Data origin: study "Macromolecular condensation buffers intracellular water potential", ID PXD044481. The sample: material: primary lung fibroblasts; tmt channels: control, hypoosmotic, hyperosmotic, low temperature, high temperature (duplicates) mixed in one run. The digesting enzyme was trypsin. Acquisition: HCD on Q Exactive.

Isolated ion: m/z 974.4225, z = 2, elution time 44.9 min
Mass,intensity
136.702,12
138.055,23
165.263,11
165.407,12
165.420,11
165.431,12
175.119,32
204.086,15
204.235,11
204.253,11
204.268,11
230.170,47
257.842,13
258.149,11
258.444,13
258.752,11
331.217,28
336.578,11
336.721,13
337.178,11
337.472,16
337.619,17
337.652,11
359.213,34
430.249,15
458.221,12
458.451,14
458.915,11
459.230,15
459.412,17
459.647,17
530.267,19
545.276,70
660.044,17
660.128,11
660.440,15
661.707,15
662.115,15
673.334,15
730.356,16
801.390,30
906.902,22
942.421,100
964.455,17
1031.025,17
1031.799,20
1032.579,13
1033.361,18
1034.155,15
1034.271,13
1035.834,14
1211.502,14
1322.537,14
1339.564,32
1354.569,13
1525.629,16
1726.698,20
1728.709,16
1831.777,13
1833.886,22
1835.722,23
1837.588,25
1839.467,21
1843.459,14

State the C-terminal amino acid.
Arginine, R.

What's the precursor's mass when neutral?
1946.830 Da = 2 × (m/z − 1.00728).

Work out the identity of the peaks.
175.12 -> y(1) +R, 359.21 -> b(1) +[TMT6plex]-E, 430.25 -> b(2) +A, 545.28 -> b(3) +D, 673.33 -> b(4) +Q, 730.36 -> b(5) +G, 801.39 -> b(6) +A, 964.46 -> b(7) +Y, 1354.57 -> b(10) +TC[Carbamidomethyl]E, 459.23 -> y(4)-CH4SO, 530.27 -> y(5)-CH4SO, 1211.50 -> y(11)-CH4SO, 1339.56 -> y(12)-CH4SO, 1525.63 -> y(14)-CH4SO, 331.22 -> a(1), 942.42 -> parent-CH4SO++, 230.17 -> intact tag

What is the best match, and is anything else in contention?
  [TMT6plex]-EADQGAYTC[Carbamidomethyl]EAM[Oxidation]NSR (confident)

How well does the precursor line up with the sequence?
The m/z calculates to 974.4223, so the error is +0.2 ppm.